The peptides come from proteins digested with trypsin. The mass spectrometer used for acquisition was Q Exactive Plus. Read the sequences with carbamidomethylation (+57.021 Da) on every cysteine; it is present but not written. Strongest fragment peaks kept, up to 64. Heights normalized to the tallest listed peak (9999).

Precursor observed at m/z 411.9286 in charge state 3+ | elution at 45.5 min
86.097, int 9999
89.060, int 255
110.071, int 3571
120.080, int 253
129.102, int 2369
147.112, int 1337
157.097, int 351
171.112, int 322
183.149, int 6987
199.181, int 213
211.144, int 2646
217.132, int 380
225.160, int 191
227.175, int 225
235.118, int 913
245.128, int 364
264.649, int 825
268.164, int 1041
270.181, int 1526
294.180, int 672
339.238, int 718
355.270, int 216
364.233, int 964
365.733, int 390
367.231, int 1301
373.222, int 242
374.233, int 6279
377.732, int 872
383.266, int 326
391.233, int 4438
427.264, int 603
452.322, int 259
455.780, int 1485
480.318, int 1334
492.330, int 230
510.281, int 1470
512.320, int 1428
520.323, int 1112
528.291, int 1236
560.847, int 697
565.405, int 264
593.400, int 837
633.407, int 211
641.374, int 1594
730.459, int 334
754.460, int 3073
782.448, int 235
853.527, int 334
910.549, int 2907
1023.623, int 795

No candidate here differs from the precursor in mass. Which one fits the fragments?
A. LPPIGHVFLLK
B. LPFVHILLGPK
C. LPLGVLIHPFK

Which one? C, LPLGVLIHPFK. Per candidate, the matched b and y ions number 5 for A, 5 for B and 18 for C.

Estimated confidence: firm, 99%
Ion assignments: 86.097 [imm(L/I)], 110.071 [imm(H)], 120.080 [imm(F)], 129.102 [y1-H2O], 147.112 [y1], 157.097 [GV internal], 171.112 [LG internal], 183.149 [a2], 199.181 [LI-CO internal], 211.144 [b2], 217.132 [PF-CO internal], 227.175 [LI internal], 235.118 [HP internal], 245.128 [PF internal], 264.649 [y4++], 268.164 [PLG internal], 270.181 [LGV internal], 294.180 [y2], 364.233 [LIH internal], 367.231 [PLGV internal], 373.222 [y3-H2O], 374.233 [y10+++], 377.732 [y6++], 383.266 [LGVL internal], 391.233 [y3], 427.264 [y7++], 452.322 [a5], 455.780 [y8++], 480.318 [b5], 510.281 [y4-H2O], 512.320 [y9++], 528.291 [y4], 560.847 [y10++], 565.405 [a6], 593.400 [b6], 641.374 [y5], 754.460 [y6], 853.527 [y7], 910.549 [y8], 1023.623 [y9]